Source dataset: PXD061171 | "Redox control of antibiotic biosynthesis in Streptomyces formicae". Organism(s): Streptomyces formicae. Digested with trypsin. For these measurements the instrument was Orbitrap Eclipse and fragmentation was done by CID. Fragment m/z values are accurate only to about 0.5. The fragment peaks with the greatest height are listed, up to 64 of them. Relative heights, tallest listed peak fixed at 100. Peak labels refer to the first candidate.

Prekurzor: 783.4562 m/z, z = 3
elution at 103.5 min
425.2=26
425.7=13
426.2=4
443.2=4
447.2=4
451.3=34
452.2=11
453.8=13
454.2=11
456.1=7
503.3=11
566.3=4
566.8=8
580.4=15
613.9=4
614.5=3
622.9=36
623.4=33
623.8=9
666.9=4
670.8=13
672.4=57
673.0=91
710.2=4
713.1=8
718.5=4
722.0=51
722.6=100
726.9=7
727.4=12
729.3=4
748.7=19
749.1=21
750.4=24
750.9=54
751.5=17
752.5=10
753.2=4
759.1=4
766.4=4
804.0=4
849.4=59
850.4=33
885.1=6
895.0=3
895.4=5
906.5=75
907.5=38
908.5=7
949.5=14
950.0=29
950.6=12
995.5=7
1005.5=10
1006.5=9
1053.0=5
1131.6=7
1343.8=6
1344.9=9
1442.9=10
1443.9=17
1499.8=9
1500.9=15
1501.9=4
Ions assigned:
- 451.3: y1 +K(tmtpro)
- 580.4: y2 +E
- 849.4: y5 +PDG
- 425.2: y5²⁺
- 906.5: y6 +G
- 453.8: y6²⁺
- 1005.5: y7 +V
- 503.3: y7²⁺
- 666.9: y10²⁺ +DLV
- 1131.6: b8
- 566.3: b8²⁺
- 622.9: b9²⁺ +L
- 1343.8: b10 +V
- 672.4: b10²⁺
- 1442.9: b11 +V
- 722.0: b11²⁺
- 1499.8: b12 +G
- 750.9: b12²⁺
- 885.1: b15²⁺ +PDG
- 949.5: b16²⁺ +E
- 613.9: b9-H2O²⁺
- 713.1: b11-H2O²⁺
- 452.2: y1 iso1
- 850.4: y5 iso1
- 907.5: y6 iso1
ID: (tmtpro)-VSPTTIIDLVVGPDGEK(tmtpro), probability 0.99
Calculated mass: 2347.3496 Da | Error: -1.2 ppm | Protein match: VOC domain-containing protein (KY5_7625, A0A291QMF4) | Position in protein: 49-65 | Organism: Streptomyces formicae | Measured neutral mass: 2347.347 Da | Order not shown by the fragments: V1-I7, P13-G15